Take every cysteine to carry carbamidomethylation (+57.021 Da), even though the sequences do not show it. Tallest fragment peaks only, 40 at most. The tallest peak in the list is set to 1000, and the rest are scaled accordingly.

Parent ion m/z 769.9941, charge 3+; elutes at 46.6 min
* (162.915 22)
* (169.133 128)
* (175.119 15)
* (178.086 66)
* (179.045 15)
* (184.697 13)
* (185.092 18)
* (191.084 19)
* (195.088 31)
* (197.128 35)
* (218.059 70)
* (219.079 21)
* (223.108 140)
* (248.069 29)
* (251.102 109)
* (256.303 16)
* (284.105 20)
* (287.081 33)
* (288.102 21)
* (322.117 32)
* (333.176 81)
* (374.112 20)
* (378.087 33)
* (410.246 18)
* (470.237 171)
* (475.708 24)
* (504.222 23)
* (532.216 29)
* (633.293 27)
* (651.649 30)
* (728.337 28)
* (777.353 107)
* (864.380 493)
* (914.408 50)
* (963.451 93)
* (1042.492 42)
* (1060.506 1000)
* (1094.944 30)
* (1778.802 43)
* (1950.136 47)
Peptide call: YSMSTTSCGCLPVSGSYHGEK - 0.90
Modified residues: only the fixed ones
Formula: C95H146N26O35S3
Precursor error: -0.1 ppm
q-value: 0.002
Neutral mass: 2306.960 Da
Termini: one end was not made by the enzyme
Order taken from the database: Y1-S2, M3-L11, G15-S16, G19-K21
Peak identities: [(169.13, "int PV-28"), (191.08, "int SM-28"), (195.09, "int HG"), (197.13, "int PV"), (218.06, "int CG"), (219.08, "int SM"), (223.11, "a2"), (248.07, "int SC"), (251.10, "b2"), (333.18, "y3"), (378.09, "int CGC"), (470.24, "y4"), (633.29, "y5"), (777.35, "y7"), (864.38, "y8"), (963.45, "y9"), (1042.49, "y10-18"), (1060.51, "y10")]

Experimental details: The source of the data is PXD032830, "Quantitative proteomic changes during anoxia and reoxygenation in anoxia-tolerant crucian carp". Experimental condition: organism: Carassius carassius. Enzyme: trypsin. The mass spectrometer was Q Exactive.